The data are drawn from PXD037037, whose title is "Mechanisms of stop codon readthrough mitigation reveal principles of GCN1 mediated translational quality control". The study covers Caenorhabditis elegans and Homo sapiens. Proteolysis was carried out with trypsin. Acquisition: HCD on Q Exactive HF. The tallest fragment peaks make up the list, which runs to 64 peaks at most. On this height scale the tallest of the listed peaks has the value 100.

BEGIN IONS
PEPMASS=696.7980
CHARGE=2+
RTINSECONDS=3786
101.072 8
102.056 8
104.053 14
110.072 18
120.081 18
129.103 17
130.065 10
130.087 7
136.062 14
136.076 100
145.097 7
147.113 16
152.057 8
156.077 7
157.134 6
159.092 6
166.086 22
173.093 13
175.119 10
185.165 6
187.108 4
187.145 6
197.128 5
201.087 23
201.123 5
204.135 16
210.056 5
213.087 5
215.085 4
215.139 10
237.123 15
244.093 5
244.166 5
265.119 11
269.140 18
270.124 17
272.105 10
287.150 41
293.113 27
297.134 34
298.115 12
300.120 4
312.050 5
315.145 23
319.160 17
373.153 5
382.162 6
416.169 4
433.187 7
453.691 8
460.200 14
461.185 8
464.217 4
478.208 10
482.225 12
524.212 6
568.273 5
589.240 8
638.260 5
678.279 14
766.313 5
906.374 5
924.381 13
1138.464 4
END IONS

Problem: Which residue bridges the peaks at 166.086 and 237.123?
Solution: Here the gap is 71.037, a match for alanine (A) with its residue mass of 71.037.

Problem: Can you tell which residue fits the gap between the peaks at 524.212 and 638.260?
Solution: Peak-to-peak difference 114.048; matches asparagine (N), residue mass 114.043.

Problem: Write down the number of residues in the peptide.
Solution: 13 residues long.

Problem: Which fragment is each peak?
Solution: {"166.09": "y1 +F", "237.12": "y2 +A", "201.09": "b2 +EA", "524.21": "b5 +DHA", "638.26": "b6 +N", "766.31": "b7 +Q", "924.38": "b9 +TG", "906.37": "b9-H2O", "453.69": "b9-H2O++", "1138.46": "b11-H2O", "102.06": "a1", "173.09": "a2", "101.07": "imm Q", "104.05": "imm M", "110.07": "imm H", "120.08": "imm F"}

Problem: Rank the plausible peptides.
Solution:
#1 EADHANQTGMTAF | near certain

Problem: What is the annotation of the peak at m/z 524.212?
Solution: The ion b5 gives the peak at m/z 524.212; it corresponds to the first 5 residues (EADHA), charge 1+.

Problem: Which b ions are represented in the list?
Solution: b2, b5, b6, b7 and b9.

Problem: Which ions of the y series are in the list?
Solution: y1 and y2.

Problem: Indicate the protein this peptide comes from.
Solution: Calponin-like protein OV9M (clik-1, Q23050, Caenorhabditis elegans), residues 379 to 391.